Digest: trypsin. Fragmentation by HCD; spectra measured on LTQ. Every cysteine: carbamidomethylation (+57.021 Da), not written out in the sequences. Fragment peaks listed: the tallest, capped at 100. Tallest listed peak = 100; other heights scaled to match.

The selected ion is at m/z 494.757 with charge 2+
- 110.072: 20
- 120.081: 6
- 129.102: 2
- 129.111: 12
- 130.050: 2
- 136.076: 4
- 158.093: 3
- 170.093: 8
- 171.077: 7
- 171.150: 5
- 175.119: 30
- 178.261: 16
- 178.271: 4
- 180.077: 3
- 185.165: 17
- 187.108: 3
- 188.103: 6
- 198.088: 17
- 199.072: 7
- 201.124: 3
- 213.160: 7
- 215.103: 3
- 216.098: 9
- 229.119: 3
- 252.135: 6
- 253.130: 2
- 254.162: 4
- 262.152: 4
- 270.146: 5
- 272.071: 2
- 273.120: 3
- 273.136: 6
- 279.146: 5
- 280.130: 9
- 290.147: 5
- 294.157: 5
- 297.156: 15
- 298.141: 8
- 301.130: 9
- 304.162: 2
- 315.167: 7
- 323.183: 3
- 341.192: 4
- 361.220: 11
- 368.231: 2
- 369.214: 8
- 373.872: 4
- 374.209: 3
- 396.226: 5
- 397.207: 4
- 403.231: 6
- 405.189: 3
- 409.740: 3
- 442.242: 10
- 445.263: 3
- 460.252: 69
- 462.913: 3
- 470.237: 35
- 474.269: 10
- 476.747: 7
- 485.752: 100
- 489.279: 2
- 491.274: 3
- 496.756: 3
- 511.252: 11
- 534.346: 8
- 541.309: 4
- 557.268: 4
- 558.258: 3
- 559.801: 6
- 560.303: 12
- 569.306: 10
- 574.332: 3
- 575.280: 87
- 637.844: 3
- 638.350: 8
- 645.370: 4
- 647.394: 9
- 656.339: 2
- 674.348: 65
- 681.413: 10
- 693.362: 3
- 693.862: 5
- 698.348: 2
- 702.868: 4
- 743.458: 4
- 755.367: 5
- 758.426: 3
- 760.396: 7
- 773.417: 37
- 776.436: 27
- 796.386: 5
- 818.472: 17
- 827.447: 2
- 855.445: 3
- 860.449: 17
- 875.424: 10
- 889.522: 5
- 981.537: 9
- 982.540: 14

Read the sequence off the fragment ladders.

The neutral mass of the precursor (m/z 494.757, 2+) is 987.499 Da.

y series (read from the C-terminus; start 19.018, water plus a proton):
y1 175.119: +156.101 = R
y2 290.147: +115.028 = D
y3 403.231: +113.084 = L/I
y4 460.252: +57.021 = G
y5 575.280: +115.028 = D
y6 674.348: +99.068 = V
y7 773.417: +99.069 = V
y8 860.449: +87.032 = S
Gap from the last y ion to MH+: 128.06 = Q

Reading the b ions from the N-terminus, with a proton (1.007) as the start:
b2 216.098: +215.091 = possibly N + T, or Q + S (order not shown)
b3 315.167: +99.069 = V

Matched to QSVVDGLDR, 987.499 Da calc. The masses do not tell L from I, so that choice is not read from the ladders.

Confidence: 99%
Ions assigned: 158.093 is y1-NH3 | 175.119 is y1 | 187.108 is internal-SV | 188.103 is a2 | 198.088 is b2-H2O | 199.072 is b2-NH3 | 201.124 is internal-LD-CO | 215.103 is internal-VD | 216.098 is b2 | 229.119 is internal-LD | 273.120 is y2-NH3 | 290.147 is y2 | 297.156 is b3-H2O | 298.141 is b3-NH3 | 315.167 is b3 | 396.226 is b4-H2O | 397.207 is b4-NH3 | 403.231 is y3 | 442.242 is y4-H2O | 460.252 is y4 | 485.752 is parent-H2O++ | 511.252 is b5-H2O | 557.268 is y5-H2O | 558.258 is y5-NH3 | 575.280 is y5 | 656.339 is y6-H2O | 674.348 is y6 | 773.417 is y7 | 796.386 is b8-H2O | 860.449 is y8